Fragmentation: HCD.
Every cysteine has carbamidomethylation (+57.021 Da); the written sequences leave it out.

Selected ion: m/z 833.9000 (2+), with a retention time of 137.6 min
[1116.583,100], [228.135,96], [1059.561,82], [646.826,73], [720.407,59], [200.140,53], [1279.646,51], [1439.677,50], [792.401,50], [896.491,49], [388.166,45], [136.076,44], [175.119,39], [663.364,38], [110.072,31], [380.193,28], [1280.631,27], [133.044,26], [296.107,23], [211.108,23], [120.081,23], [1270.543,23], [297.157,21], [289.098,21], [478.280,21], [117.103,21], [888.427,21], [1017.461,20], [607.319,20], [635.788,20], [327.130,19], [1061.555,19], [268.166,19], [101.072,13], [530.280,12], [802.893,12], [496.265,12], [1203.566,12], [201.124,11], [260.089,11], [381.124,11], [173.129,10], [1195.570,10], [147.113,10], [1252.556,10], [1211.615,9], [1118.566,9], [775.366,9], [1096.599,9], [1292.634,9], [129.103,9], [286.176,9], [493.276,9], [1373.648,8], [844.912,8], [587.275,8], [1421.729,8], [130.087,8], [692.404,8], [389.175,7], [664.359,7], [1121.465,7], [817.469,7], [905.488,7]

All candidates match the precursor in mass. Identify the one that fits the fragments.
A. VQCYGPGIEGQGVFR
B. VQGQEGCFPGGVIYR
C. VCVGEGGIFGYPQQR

A, which is VQCYGPGIEGQGVFR. The b and y ions that match come to 12 for A, 3 for B and 1 for C.

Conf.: 99%
Identified fragments: 101.07 (Imm-Q) | 120.08 (Imm-F) | 133.04 (Imm-C(cam)) | 136.08 (Imm-Y) | 175.12 (y1) | 200.14 (a2) | 211.11 (b2-NH3) | 228.14 (b2) | 268.17 (internal-PGI) | 289.10 (internal-QC) | 381.12 (internal-CYG) | 388.17 (b3) | 478.28 (y4) | 530.28 (y10^2) | 663.36 (y6) | 792.40 (y7) | 905.49 (y8) | 1059.56 (y10) | 1116.58 (y11) | 1279.65 (y12) | 1439.68 (y13)